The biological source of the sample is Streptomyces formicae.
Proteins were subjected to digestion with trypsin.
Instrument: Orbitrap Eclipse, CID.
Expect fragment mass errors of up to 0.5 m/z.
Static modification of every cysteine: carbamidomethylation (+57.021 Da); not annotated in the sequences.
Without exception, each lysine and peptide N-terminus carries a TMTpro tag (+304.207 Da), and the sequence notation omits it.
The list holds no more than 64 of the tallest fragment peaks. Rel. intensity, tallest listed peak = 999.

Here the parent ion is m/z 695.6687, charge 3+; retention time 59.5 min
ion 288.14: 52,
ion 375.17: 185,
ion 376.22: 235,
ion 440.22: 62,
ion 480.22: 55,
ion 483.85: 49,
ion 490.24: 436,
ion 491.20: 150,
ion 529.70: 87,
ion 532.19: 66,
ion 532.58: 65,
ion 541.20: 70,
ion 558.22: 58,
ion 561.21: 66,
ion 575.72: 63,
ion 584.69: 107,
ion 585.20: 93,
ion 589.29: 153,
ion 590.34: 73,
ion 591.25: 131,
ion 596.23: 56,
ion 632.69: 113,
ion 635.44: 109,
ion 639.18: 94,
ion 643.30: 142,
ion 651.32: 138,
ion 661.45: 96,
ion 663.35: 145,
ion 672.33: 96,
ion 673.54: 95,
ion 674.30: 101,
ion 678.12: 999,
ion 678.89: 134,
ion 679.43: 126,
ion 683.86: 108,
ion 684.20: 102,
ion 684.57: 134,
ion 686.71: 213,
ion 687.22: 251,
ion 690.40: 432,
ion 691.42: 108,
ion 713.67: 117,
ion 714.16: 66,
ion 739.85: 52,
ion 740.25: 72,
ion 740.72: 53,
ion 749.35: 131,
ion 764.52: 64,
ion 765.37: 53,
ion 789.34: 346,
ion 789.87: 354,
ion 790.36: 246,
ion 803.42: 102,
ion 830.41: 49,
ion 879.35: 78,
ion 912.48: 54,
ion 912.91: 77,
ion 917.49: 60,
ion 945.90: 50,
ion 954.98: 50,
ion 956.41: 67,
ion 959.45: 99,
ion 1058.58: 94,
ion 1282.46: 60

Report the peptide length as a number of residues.
The peptide is 17 residues long.

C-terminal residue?
Arginine (R).

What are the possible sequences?
ASGDEDSDSNITVDLSR
Confidence: 99%

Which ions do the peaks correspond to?
375.17: y3
490.24: y4
589.29: y5
690.40: y6
803.42: y7
917.49: y8
661.45: y12++
376.22: b1
635.44: b4
879.35: b6
541.20: b8++
584.69: b9++
1282.46: b10
912.48: b15++
672.33: y6-H2O
532.19: b8-H2O++
575.72: b9-H2O++
739.85: b12-H2O++
789.34: b13-H2O++
491.20: y4 M+1
590.34: y5 M+1
691.42: y6 M+1

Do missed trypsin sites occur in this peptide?
No.